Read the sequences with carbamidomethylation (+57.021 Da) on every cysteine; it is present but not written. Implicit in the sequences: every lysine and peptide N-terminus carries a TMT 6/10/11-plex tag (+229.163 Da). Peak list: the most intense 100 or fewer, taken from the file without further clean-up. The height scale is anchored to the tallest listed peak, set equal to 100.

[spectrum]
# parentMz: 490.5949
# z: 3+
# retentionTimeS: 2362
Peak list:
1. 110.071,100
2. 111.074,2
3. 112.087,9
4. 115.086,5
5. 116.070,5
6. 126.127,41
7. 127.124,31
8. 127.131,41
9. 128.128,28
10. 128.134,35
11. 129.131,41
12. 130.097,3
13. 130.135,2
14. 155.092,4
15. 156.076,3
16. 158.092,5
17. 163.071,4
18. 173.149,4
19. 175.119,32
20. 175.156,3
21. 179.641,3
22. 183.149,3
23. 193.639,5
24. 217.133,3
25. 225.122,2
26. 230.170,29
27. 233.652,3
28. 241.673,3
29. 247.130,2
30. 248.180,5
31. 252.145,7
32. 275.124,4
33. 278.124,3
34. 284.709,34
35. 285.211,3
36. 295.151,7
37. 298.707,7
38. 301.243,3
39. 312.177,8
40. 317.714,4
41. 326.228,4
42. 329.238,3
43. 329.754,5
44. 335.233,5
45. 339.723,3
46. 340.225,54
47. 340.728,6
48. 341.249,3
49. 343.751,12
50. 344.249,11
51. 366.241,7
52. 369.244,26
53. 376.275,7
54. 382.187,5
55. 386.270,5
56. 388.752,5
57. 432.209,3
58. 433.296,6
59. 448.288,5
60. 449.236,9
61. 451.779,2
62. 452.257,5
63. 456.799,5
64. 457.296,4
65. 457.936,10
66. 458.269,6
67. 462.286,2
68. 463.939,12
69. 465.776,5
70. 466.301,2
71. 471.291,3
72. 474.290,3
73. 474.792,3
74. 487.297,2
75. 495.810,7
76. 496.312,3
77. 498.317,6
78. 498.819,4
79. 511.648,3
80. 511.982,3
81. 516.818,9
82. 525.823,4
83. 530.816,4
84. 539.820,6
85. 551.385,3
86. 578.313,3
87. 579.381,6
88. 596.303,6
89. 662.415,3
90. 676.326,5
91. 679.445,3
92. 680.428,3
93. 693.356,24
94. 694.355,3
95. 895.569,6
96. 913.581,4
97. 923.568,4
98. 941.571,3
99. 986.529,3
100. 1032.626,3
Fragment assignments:
110.071 imm. H
111.074 imm. H isotope
112.087 imm. R-NH3
126.127 reporter ion
127.124 reporter ion
127.131 reporter ion
128.128 reporter ion
128.134 reporter ion
129.131 reporter ion
130.135 reporter ion
158.092 y1-NH3
175.119 y1
193.639 b1++
225.122 y3++
230.170 cleaved tag
233.652 b2-NH3++
247.130 internal-HH-CO
275.124 internal-HH
295.151 y2-NH3
298.707 b3++
312.177 y2
340.225 b4-H3PO4++
340.728 b4-H3PO4++ isotope
382.187 internal-PFH
386.270 b1
388.752 b5-H3PO4++
432.209 y3-NH3
449.236 y3
457.936 parent-H3PO4+++
458.269 parent-H3PO4+++ isotope
462.286 b6-H3PO4++
466.301 b2-NH3
530.816 b7-H3PO4++
579.381 b3-NH3
596.303 y4
676.326 y5-NH3
679.445 b4-H3PO4
693.356 y5
694.355 y5 isotope
923.568 b6-H3PO4
986.529 y8-H3PO4
Match: RPLT(ph)PFHHR, 0.99
Bonds covered: 7 of 8
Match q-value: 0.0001
Stretches of unproven order: P2-L3

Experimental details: Taxonomy: Homo sapiens. The sample: material: biliary tract cancer cells; strain: KKU-100; time: 15 min; extract: Fe(III)-IMAC phosphopeptide enrichment. enzyme=trypsin. Instrument | Q Exactive.